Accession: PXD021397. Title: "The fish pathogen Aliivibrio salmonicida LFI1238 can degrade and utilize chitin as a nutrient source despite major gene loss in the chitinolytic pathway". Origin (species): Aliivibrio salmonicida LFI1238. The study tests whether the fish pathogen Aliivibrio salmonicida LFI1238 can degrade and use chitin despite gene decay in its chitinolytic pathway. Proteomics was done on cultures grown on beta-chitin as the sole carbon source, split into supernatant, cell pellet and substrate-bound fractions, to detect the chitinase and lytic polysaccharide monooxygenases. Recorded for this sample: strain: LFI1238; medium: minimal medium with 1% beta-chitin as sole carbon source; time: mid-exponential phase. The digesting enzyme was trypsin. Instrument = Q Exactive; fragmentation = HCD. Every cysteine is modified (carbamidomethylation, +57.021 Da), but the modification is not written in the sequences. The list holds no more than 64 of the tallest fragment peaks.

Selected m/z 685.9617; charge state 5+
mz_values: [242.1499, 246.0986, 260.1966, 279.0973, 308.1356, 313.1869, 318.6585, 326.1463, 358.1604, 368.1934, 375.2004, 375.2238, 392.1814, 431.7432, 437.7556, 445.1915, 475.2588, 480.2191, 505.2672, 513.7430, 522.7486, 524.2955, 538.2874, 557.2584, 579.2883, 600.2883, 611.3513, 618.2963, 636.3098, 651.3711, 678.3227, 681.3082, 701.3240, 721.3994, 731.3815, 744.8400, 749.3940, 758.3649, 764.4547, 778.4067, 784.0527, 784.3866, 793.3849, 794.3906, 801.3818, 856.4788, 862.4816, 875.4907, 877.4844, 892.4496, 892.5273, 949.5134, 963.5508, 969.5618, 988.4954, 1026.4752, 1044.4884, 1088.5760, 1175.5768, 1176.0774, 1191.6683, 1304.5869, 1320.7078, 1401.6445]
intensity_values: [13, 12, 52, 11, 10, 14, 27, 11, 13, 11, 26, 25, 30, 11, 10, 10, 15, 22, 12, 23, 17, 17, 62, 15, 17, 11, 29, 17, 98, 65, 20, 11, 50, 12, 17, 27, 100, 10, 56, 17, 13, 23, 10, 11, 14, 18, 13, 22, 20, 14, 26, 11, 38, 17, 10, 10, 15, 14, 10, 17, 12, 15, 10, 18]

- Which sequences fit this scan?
  HSTPGVGLISPPPHHDIYSIEDLAQLIYDLK
Certainty: 0.99

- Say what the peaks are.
  749.3940 b8 | 636.3098 b7 | 651.3711 y5 | 538.2874 y4 | 764.4547 y6 | 260.1966 y2 | 963.5508 y8 | 392.1814 int DIY | 318.6585 b7^2 | 375.2004 b8^2 | 375.2238 y3 | 784.3866 b22^3 isotope | 875.4907 y7-NH3 | 480.2191 b5 | 1176.0774 b22^2 isotope | 618.2963 b7-H2O | 731.3815 b8-H2O | 579.2883 b6 | 475.2588 b10^2 | 313.1869 int LAQ | 862.4816 b9 | 358.1604 int IED | 242.1499 int QL | 784.0527 b22^3 | 505.2672 int LIYD | 721.3994 a8 | 1191.6683 y10 | 279.0973 int YD | 681.3082 int PPPHHD | 326.1463 b3 | 600.2883 int PHHDI | 431.7432 b9^2 | 949.5134 b10 | 445.1915 int SIED | 1320.7078 y11 | 1175.5768 b22^2 | 308.1356 b3-H2O | 437.7556 y7-H2O^2

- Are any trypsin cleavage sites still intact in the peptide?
  No site was missed.